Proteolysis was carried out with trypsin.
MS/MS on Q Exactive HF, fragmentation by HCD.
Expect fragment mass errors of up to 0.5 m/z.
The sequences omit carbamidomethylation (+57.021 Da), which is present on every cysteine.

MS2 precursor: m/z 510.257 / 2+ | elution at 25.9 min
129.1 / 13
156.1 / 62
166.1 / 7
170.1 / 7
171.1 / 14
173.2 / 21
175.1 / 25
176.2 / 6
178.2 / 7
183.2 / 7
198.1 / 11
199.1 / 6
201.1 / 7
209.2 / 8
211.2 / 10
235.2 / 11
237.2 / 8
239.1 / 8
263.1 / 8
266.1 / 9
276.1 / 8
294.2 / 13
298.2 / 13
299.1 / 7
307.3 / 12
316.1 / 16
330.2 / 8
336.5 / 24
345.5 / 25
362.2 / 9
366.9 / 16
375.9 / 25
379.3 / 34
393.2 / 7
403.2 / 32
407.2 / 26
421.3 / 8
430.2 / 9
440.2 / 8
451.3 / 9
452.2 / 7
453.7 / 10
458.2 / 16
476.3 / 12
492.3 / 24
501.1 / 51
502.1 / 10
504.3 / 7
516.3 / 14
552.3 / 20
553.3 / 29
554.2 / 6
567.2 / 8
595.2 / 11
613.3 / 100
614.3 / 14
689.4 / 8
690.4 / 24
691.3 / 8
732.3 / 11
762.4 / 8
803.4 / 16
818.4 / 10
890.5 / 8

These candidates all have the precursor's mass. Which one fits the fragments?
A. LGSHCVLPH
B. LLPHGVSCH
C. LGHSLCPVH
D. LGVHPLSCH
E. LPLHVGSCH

Choice D, LGVHPLSCH.

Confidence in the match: confident
Fragment matches:
y1: 156.1
b2: 171.1
y2-H2O or y5-H2O 2+: 298.2
y5 2+: 307.3
y2: 316.1
y6 2+: 375.9
a4: 379.3
y3: 403.2
b4: 407.2
y8 2+: 453.7
a5: 476.3
precursor-H2O 2+: 501.1
b5: 504.3
y4: 516.3
y5-H2O: 595.2
y5: 613.3
y5 iso1: 614.3
y6-H2O: 732.3